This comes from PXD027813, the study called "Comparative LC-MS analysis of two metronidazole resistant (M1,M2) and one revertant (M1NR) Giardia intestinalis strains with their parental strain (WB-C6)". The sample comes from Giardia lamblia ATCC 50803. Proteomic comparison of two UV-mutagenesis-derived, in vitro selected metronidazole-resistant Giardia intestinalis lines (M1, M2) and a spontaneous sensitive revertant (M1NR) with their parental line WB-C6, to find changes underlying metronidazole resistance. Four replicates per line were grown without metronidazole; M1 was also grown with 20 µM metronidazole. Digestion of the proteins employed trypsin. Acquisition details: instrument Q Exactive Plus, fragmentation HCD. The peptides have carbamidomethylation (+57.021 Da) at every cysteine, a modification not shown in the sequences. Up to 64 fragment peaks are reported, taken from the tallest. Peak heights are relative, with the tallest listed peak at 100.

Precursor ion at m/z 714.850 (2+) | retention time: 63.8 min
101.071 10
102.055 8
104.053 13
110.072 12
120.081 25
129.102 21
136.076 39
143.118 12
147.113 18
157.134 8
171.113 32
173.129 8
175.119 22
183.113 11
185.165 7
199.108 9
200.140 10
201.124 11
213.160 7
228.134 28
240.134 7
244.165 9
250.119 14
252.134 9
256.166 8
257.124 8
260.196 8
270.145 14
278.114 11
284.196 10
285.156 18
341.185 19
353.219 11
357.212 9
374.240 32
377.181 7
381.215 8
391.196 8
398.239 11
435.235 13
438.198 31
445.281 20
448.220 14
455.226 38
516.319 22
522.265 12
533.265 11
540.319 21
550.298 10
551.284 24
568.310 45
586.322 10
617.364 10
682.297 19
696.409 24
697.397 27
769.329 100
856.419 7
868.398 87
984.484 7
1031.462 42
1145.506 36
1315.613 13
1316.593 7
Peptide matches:
#1 IGLNYVSCSPYR - 0.99
Mods: only the fixed ones | Explained intensity: 43% | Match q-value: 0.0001 | Measured neutral mass: 1427.685 Da | Residues the ladder does not order: P10-Y11
Explained peaks: 175.119 y1+; 435.235 y3+; 522.265 y4+; 682.297 y5+; 769.329 y6+; 868.398 y7+; 1031.462 y8+; 1145.506 y9+; 1315.613 y11+; 171.113 b2+; 284.196 b3+; 398.239 b4+; 381.215 b4-NH3+; 143.118 a2+; 285.156 int GLN; 377.181 int NYV; 391.196 int LNY; 448.220 int GLNY; 136.076 imm. Y